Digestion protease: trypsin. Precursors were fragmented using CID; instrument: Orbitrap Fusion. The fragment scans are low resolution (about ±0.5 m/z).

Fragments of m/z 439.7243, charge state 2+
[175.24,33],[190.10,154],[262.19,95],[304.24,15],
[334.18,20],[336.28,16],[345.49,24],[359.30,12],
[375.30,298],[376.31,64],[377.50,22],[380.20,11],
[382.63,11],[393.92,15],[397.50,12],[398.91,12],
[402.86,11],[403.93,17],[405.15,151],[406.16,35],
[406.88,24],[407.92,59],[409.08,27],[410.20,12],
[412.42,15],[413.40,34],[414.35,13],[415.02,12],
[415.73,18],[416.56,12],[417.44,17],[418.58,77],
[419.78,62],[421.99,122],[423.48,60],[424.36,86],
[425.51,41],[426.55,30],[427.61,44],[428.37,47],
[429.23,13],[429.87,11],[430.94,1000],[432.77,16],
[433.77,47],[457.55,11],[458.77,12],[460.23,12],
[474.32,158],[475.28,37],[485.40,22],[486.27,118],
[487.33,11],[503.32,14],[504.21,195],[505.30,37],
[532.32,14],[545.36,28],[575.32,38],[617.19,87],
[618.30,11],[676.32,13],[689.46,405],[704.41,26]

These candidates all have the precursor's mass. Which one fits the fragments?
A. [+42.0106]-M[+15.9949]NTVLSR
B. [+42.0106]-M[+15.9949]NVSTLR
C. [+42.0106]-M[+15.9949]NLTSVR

A, namely [+42.0106]-M[+15.9949]NTVLSR. Matches among the b and y ions: 13 for A, 8 for B and 8 for C.

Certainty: 99%
Peak identities:
| m/z | ion |
|---|---|
| 175.24 | y1 |
| 190.10 | b1 |
| 262.19 | y2 |
| 375.30 | y3 |
| 376.31 | y3 M+1 |
| 405.15 | b3 |
| 406.16 | b3 M+1 |
| 430.94 | parent-H2O++ |
| 474.32 | y4 |
| 475.28 | y4 M+1 |
| 486.27 | b4-H2O |
| 487.33 | b4-H2O M+1 |
| 504.21 | b4 |
| 505.30 | b4 M+1 |
| 575.32 | y5 |
| 617.19 | b5 |
| 618.30 | b5 M+1 |
| 689.46 | y6 |
| 704.41 | b6 |